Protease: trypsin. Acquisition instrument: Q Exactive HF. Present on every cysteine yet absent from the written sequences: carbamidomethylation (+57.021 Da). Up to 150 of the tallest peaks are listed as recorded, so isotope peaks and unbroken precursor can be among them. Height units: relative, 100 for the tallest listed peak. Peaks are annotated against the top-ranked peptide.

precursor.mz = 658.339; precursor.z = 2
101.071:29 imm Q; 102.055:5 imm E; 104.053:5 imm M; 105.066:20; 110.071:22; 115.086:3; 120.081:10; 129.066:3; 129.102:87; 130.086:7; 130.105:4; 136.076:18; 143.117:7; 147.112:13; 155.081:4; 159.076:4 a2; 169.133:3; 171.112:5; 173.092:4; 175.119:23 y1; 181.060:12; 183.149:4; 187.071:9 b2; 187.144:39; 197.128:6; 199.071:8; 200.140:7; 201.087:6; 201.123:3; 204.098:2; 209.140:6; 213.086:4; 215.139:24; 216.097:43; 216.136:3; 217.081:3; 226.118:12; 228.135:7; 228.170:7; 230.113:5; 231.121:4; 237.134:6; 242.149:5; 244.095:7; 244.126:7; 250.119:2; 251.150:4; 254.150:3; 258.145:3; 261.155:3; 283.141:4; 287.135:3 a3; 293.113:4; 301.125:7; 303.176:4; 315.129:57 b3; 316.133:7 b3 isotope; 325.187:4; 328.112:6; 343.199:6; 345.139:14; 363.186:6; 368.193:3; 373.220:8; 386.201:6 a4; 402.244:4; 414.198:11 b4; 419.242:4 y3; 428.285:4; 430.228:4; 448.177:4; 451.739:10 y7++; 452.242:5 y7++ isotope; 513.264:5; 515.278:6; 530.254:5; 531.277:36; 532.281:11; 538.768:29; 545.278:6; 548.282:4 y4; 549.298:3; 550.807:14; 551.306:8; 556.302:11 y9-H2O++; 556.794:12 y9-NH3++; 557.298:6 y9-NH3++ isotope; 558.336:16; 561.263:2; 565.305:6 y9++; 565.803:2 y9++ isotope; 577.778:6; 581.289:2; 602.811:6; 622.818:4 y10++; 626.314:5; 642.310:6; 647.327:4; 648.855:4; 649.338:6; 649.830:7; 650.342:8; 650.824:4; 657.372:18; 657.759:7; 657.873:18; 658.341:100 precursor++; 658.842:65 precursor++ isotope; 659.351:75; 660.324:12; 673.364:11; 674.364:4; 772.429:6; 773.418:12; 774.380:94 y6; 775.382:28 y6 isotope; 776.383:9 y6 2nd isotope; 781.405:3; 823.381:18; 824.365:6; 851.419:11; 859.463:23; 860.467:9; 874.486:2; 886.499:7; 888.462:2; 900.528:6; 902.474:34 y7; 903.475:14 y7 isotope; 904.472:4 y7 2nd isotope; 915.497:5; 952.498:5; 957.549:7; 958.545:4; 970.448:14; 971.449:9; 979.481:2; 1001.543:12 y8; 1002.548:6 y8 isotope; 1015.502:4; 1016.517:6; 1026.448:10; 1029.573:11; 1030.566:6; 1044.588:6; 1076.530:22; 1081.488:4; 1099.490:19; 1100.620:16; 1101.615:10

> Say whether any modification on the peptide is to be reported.
No.

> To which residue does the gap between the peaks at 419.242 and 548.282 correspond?
The separation is 129.040, consistent with glutamate (E) at residue mass 129.043.

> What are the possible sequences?
1. ADQVKPEELMR: 99%
Probable second peptide in the scan: SQEFYEPASEK (2+, m/z 657.80): y1 147.112, b2 216.097, b3 345.139, y3 363.186, y5 531.277, y7 823.381, y8 970.448, y9 1099.490